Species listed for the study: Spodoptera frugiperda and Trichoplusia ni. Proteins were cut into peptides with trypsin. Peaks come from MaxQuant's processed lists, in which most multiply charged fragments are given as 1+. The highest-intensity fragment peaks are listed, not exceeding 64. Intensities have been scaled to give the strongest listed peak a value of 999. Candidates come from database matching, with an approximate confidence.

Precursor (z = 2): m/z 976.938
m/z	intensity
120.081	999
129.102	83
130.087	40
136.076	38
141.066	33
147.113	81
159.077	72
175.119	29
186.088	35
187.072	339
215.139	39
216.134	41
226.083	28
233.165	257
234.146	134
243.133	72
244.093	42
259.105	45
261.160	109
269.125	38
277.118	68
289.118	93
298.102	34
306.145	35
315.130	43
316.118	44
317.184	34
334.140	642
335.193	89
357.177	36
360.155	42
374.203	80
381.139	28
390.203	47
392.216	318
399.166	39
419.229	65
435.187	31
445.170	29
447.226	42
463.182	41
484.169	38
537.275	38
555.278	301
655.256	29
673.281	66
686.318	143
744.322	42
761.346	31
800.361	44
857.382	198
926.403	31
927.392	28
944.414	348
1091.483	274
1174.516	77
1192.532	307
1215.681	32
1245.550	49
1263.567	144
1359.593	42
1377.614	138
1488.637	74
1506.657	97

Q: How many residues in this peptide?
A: It has 18 residues.

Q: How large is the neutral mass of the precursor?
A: Result 1951.861 Da; calc: (m/z − 1.00728) × 2.

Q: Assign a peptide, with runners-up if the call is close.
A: GEFIENATFSGNMYGTSK (99%)

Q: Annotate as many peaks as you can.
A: 120.08 F immonium; 129.10 y1-18; 130.09 y1-17; 136.08 Y immonium; 147.11 y1; 159.08 a2; 186.09 internal NA; 187.07 b2; 215.14 internal IE-28; 216.13 y2-18; 226.08 internal EN-18; 233.17 internal FI-28; 234.15 y2; 243.13 internal IE; 244.09 internal EN; 259.11 internal SGN; 261.16 internal FI; 277.12 internal EF; 306.15 a3; 315.13 internal ENA; 317.18 y3-18; 334.14 b3; 335.19 y3; 357.18 internal IEN; 374.20 y4-18; 390.20 internal EFI; 392.22 y4; 419.23 a4; 447.23 b4; 555.28 y5; 673.28 b6-17; 686.32 y6; 744.32 b7-17; 761.35 b7; 800.36 y7; 857.38 y8; 926.40 y9-18; 927.39 y9-17; 944.41 y9; 1091.48 y10; 1174.52 y11-18; 1192.53 y11; 1245.55 y12-18; 1263.57 y12; 1359.59 y13-18; 1377.61 y13; 1488.64 y14-18; 1506.66 y14

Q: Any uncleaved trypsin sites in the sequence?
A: No missed cleavages.

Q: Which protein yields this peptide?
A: Guanylate kinase (LOC126911516, A0A9R0DWK5, Spodoptera frugiperda), residues 70 to 87; the same sequence is also encoded elsewhere (other genes: 1).

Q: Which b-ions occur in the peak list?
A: b2, b3, b4 and b7.

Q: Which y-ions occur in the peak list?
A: y1, y2, y3, y4, y5, y6, y7, y8, y9, y10, y11, y12, y13 and y14.